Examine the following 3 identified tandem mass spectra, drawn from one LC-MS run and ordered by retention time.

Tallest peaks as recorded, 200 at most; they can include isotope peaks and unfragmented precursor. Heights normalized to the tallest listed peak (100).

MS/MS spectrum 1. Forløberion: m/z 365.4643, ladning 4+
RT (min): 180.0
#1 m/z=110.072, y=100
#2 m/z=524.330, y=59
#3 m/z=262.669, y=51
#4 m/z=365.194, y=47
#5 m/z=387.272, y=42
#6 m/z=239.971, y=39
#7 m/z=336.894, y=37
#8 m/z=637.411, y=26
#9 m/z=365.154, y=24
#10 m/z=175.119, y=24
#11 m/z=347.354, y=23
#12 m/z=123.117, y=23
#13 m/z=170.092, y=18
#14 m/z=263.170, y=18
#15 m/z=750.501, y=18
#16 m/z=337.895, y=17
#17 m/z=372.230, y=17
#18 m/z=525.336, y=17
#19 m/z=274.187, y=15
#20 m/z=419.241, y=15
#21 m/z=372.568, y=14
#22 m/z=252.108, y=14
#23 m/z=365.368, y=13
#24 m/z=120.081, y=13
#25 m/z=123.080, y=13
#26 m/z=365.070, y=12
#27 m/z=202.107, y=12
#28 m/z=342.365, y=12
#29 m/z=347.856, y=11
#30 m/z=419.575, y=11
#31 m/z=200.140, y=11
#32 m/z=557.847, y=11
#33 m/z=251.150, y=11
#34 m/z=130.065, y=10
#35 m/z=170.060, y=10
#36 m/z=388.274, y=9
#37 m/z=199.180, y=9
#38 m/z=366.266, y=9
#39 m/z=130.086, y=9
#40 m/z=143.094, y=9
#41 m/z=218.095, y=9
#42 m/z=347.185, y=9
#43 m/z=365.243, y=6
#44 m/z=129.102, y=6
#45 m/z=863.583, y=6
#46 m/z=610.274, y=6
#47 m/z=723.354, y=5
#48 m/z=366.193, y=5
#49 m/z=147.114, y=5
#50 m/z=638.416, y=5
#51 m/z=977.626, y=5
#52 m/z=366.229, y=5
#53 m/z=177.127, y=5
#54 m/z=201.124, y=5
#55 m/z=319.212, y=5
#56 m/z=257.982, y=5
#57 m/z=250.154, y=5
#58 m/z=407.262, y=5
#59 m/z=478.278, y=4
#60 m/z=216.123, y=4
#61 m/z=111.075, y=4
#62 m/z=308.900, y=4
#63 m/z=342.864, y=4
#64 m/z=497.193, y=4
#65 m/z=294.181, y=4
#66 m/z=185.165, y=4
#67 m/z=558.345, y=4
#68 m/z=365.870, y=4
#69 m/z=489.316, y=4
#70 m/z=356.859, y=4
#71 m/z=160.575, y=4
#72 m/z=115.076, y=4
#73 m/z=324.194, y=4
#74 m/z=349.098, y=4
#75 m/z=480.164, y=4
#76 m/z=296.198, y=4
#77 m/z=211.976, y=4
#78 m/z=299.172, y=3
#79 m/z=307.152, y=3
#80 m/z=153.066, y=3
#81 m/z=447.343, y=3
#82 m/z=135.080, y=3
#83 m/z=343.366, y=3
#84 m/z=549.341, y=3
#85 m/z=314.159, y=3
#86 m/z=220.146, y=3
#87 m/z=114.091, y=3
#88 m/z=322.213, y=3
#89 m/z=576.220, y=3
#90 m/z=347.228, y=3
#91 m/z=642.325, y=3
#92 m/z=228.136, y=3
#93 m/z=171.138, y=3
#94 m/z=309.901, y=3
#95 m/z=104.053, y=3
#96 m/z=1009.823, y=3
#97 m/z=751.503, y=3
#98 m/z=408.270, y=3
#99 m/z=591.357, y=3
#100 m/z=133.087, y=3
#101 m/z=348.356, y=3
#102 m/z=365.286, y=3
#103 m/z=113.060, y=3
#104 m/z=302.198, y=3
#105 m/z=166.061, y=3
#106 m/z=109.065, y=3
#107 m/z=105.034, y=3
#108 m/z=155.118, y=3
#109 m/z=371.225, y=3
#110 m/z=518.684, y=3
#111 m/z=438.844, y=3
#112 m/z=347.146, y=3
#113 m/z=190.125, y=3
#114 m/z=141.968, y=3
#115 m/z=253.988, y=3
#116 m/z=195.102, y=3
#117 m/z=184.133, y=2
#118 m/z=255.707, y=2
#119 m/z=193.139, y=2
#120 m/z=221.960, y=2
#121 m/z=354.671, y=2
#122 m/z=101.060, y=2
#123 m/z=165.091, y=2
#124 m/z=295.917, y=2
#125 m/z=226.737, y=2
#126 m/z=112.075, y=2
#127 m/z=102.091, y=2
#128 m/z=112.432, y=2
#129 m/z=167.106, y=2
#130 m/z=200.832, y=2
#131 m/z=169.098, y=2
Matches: {"VNMHNLLIHLVR": "99%"}
Calculated mass: 1457.8289 Da | Matched intensity: 47%
Fragment ions:
- imm. M, 104.053
- imm. H, 110.072
- imm. H iso1, 111.075
- y1, 175.119
- internal NL-CO, 200.140
- internal NL, 228.136
- internal IH, 251.150
- internal HN, 252.108
- y4(2+), 262.669
- y4(2+) iso1, 263.170
- y2, 274.187
- y5(2+), 319.212
- internal HNL, 365.194
- y9(3+), 372.230
- y9(3+) iso1, 372.568
- y3, 387.272
- y3 iso1, 388.274
- internal HNLL, 478.278
- y8(2+), 489.316
- internal NMHN, 497.193
- y4, 524.330
- y4 iso1, 525.336
- y9(2+), 557.847
- y9(2+) iso1, 558.345
- y5, 637.411
- y5 iso1, 638.416
- y6, 750.501
- y6 iso1, 751.503
- y7, 863.583
- y8, 977.626

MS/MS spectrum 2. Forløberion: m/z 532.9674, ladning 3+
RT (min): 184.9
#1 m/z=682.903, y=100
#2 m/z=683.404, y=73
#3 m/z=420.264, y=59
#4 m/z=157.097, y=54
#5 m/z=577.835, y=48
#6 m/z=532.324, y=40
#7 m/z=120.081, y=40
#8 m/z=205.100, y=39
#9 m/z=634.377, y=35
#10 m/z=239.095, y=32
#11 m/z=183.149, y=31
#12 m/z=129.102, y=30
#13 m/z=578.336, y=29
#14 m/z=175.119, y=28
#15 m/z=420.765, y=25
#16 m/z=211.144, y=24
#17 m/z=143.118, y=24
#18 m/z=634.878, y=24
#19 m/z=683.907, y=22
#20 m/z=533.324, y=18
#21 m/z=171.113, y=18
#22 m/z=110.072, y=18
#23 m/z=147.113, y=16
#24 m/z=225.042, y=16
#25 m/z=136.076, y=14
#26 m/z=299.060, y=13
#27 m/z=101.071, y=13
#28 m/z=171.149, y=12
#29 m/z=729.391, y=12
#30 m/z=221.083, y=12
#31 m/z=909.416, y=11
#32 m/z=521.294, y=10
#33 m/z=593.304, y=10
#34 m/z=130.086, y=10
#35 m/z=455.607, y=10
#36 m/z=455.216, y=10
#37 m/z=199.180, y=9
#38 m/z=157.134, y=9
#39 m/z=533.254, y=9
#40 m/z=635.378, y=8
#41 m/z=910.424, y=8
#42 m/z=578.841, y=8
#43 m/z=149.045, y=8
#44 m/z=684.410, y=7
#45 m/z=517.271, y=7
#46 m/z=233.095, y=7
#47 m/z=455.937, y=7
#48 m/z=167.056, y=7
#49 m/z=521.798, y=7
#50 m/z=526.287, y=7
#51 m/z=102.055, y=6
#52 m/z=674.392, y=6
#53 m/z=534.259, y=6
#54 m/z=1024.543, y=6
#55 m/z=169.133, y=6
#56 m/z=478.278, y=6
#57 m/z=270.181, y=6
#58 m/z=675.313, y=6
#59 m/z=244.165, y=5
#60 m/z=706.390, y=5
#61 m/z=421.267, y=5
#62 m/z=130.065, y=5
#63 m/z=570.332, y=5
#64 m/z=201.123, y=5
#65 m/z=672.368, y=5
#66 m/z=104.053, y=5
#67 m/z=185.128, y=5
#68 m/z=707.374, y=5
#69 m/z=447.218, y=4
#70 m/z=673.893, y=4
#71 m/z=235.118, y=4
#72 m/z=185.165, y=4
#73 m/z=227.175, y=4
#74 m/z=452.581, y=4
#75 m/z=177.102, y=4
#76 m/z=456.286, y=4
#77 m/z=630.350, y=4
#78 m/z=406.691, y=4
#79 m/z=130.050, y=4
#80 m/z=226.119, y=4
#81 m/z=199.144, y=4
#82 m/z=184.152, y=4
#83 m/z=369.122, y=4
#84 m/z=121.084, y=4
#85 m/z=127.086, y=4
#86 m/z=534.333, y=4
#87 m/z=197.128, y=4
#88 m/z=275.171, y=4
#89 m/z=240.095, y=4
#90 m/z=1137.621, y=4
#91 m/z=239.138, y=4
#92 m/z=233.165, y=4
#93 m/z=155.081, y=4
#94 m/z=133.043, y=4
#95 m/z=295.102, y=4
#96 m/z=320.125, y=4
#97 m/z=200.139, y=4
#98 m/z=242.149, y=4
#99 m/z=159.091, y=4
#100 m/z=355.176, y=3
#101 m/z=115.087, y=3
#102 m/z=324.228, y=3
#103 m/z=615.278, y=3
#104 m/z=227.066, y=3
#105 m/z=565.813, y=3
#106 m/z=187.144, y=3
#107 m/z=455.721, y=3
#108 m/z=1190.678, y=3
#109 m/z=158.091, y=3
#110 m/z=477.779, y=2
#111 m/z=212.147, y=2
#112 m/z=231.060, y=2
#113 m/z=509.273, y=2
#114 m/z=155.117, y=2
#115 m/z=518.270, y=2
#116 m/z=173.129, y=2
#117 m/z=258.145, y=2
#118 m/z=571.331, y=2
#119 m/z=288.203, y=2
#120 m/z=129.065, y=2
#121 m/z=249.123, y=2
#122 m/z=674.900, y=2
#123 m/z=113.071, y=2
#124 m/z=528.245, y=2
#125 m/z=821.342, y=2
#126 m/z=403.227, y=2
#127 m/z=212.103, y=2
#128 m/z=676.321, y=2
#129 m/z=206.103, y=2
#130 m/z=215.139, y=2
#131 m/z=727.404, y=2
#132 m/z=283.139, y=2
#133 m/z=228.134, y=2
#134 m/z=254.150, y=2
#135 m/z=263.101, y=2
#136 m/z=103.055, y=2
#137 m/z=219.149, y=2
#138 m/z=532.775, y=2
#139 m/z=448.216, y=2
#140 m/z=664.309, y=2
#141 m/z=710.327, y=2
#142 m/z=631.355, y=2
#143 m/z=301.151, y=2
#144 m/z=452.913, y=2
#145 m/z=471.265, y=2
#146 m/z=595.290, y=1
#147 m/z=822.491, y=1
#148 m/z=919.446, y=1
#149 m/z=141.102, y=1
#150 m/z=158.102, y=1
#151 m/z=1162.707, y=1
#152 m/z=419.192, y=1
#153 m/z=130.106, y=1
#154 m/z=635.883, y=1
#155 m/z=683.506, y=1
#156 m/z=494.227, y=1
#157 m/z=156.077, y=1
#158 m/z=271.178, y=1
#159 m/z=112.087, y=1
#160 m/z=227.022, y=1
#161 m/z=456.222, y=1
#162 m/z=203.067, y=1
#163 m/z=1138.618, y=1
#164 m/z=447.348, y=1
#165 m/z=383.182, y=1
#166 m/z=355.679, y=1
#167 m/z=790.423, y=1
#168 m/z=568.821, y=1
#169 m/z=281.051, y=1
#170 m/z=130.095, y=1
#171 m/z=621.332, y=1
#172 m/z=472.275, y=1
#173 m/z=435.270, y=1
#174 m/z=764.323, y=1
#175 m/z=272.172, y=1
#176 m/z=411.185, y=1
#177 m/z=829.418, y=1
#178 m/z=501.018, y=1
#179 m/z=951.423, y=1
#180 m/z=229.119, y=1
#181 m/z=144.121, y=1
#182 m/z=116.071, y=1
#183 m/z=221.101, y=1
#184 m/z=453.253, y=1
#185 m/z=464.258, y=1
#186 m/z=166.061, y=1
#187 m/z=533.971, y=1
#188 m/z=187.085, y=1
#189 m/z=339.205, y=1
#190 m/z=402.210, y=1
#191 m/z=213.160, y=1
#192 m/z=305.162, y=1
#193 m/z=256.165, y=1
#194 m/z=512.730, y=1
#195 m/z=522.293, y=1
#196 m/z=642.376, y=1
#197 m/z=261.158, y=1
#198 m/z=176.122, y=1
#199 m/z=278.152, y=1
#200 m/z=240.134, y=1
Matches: {"TMPLISDLRNPALR": "99%"}
Calculated mass: 1595.8817 Da | Matched intensity: 41%
Fragment ions:
- imm. M, 104.053
- imm. R-NH3, 112.087
- y1-NH3, 158.091
- y1, 175.119
- y1 iso1, 176.122
- a2, 205.100
- a2 iso1, 206.103
- b2, 233.095
- y2-NH3, 271.178
- internal NPA, 283.139
- y2, 288.203
- internal PLI, 324.228
- y7(2+), 420.264
- y7(2+) iso1, 420.765
- y7(2+) iso2, 421.267
- y12(3+), 455.607
- y12(3+) iso1, 455.937
- y8(2+), 477.779
- y9(2+), 521.294
- y9(2+) iso1, 521.798
- internal PLISD, 526.287
- y5, 570.332
- y5 iso1, 571.331
- y10(2+), 577.835
- y10(2+) iso1, 578.336
- y10(2+) iso2, 578.841
- y11(2+), 634.377
- y11(2+) iso1, 634.878
- y11(2+) iso2, 635.378
- y11(2+) iso3, 635.883
- y12-H2O(2+), 673.893
- y12-NH3(2+), 674.392
- y12-NH3(2+) iso1, 674.900
- y12(2+), 682.903
- y12(2+) iso1, 683.404
- y12(2+) iso2, 683.907
- y12(2+) iso3, 684.410
- y7-NH3, 822.491
- y9-NH3, 1024.543

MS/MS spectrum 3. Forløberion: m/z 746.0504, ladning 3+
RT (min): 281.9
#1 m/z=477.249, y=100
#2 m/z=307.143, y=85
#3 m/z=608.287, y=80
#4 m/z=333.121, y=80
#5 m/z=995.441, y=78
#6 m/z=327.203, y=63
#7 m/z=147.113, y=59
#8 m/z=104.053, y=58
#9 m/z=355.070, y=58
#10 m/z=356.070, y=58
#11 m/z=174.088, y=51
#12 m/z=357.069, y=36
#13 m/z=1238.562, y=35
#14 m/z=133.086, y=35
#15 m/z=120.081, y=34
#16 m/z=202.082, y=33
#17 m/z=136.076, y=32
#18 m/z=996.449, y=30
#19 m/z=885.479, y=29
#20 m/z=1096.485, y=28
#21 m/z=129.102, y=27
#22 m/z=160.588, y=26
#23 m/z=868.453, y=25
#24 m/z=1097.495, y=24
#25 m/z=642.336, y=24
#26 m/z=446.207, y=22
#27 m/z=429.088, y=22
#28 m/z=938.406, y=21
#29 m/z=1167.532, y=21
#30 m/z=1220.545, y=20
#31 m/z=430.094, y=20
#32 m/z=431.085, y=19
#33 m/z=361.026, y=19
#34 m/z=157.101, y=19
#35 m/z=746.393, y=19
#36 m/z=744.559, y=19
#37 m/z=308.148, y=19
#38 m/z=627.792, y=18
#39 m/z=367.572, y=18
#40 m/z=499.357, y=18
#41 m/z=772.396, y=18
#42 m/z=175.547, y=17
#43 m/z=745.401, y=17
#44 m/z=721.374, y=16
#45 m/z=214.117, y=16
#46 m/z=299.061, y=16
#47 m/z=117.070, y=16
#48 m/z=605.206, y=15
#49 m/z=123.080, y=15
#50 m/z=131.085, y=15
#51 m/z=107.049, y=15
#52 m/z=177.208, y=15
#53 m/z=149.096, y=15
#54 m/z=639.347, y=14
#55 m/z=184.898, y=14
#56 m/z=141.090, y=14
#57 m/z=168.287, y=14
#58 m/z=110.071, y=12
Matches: {"NSMLIVNLLAATGGC(+57.02)LMGLC(+57.02)K": "99%"}
Calculated mass: 2235.1248 Da | Matched intensity: 59%
Fragment ions:
- imm. M, 104.053
- y1-H2O, 129.102
- y1, 147.113
- a2, 174.088
- b2, 202.082
- internal VN, 214.117
- y2, 307.143
- y2 iso1, 308.148
- internal IVN, 327.203
- b3, 333.121
- b4, 446.207
- y4, 477.249
- y5, 608.287
- y6, 721.374
- b7, 772.396
- b8-NH3, 868.453
- b8, 885.479
- y8, 938.406
- y9, 995.441
- y9 iso1, 996.449
- y10, 1096.485
- y10 iso1, 1097.495
- y11, 1167.532
- y12-H2O, 1220.545
- y12, 1238.562

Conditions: The biological source of the sample is Homo sapiens. Sample details: material: ejaculated spermatozoa. The sample was digested using trypsin. Fragmentation: HCD.